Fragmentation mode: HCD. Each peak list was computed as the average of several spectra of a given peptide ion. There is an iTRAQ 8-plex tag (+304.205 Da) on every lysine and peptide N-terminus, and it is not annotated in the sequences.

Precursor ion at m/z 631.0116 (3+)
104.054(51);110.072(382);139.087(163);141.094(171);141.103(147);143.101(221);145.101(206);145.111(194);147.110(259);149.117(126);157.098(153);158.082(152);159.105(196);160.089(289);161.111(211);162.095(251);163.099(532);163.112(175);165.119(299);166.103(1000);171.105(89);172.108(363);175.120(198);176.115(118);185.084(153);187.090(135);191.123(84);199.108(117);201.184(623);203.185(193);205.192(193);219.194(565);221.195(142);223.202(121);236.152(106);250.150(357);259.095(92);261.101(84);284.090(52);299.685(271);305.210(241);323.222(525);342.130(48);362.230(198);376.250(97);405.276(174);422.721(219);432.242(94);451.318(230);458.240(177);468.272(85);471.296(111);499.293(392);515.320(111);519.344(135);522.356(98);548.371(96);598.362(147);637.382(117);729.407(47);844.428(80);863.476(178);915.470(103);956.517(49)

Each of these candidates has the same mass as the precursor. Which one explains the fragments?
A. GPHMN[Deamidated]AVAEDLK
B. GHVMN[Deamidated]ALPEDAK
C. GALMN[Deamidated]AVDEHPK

B, that is, GHVMN[Deamidated]ALPEDAK. b and y ions matched to peaks: 2 for A, 15 for B and 4 for C.

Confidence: firm
Annotation: {"b2": 499.29, "immonium H": 110.07, "b2^2": 250.15, "b3^2": 299.69, "whole tag": 305.21, "y1": 451.32, "b5^2": 422.72, "b1": 362.23, "y5": 863.48, "b6^2": 458.24, "b3": 598.36, "y3": 637.38, "a2": 471.30, "b6": 915.47, "y2": 522.36, "y5^2": 432.24, "b5": 844.43, "immonium M": 104.05, "internal PED": 342.13, "b4": 729.41}